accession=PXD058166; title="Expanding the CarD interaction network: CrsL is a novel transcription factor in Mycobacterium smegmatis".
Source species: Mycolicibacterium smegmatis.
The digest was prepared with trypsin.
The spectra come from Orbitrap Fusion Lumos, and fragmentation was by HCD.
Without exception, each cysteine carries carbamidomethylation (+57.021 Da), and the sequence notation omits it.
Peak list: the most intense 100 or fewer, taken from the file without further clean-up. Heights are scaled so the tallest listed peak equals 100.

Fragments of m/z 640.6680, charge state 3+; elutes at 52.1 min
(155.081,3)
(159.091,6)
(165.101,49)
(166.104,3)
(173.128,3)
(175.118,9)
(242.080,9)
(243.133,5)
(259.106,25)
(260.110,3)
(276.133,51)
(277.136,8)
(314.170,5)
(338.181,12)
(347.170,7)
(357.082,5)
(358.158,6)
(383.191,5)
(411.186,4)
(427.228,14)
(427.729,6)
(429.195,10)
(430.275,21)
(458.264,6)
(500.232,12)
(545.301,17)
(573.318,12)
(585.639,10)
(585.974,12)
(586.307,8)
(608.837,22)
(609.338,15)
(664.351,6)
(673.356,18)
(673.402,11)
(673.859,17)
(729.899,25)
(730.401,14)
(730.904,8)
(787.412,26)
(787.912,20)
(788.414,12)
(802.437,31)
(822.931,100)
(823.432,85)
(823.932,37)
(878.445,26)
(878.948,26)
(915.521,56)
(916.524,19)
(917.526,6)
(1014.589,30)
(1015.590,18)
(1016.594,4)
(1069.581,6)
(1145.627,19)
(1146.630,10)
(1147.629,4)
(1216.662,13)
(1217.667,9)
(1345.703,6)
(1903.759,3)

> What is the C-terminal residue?
Arginine [R].

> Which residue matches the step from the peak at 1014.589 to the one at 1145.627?
gap=131.038; residue=methionine (M); residue mass=131.040

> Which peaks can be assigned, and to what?
175.118  y_1
430.275  y_4
545.301  y_5
673.402  y_6
802.437  y_7
915.521  y_8
458.264  y_8++
1014.589  y_9
1145.627  y_10
573.318  y_10++
1216.662  y_11
608.837  y_11++
1345.703  y_12
673.356  y_12++
729.899  y_13++
787.412  y_14++
822.931  y_15++
276.133  b_2
347.170  b_3
664.351  y_12-H2O++
878.445  y_16-NH3++
259.106  b_2-NH3
243.133  int LE
314.170  int LEA
358.158  int DLE
429.195  int ADLE
260.110  b_2-NH3 13C
277.136  b_2 13C
609.338  y_11++ 13C
673.859  y_12++ 13C
730.401  y_13++ 13C
730.904  y_13++ 13C2
787.912  y_14++ 13C
788.414  y_14++ 13C2
823.432  y_15++ 13C
823.932  y_15++ 13C2
878.948  y_16-NH3++ 13C
916.524  y_8 13C
917.526  y_8 13C2
1015.590  y_9 13C
1016.594  y_9 13C2
1146.630  y_10 13C
1147.629  y_10 13C2
1217.667  y_11 13C

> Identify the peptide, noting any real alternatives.
1. FQADLEAMVLEKDAALR, probability 99%

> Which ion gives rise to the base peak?
m/z 822.931 corresponds to y_15++, i.e. the last 15 residues (ADLEAMVLEKDAALR), charge 2+.